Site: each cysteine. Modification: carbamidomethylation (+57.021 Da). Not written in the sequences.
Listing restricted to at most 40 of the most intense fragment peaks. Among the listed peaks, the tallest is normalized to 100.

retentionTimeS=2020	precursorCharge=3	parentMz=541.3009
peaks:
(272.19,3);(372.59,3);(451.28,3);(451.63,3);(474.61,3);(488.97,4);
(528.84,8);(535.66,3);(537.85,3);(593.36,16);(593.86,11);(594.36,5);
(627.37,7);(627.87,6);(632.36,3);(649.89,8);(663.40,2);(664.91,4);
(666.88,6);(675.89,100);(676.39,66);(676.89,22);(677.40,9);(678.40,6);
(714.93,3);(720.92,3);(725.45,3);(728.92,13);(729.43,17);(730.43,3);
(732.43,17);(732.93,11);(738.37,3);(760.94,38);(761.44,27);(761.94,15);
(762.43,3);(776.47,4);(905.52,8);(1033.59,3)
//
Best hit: TGLPGYKEIRVLEF
Probability: 0.99
Close rivals: none
Modified residues: none | Formula: C76H120N18O21 | Error: -4.1 ppm | Share of listed intensity explained: 41% | Bond coverage: 9 of 13 | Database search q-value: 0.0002 | Protein: Interphotoreceptor matrix proteoglycan 2 (IMPG2, Q9BZV3) | Measured neutral mass: 1620.881 Da | Stretches of unproven order: G5-Y6, R10-E13
Peak annotations:
272.19,b3
627.37,y10^2
663.40,y5
675.89,y11^2
728.92,b13^2
732.43,y12^2
760.94,y13^2
776.47,y6
905.52,y7
1033.59,y8

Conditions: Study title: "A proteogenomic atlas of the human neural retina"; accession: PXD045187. Source species: Homo sapiens. Recorded for this sample: material: neural retina; clinical group: healthy (no visual impairment). The proteins underwent chymotrypsin digestion. The instrument in this experiment was timsTOF Pro 2. Fragments were measured at unit resolution, so match them within 0.5 m/z.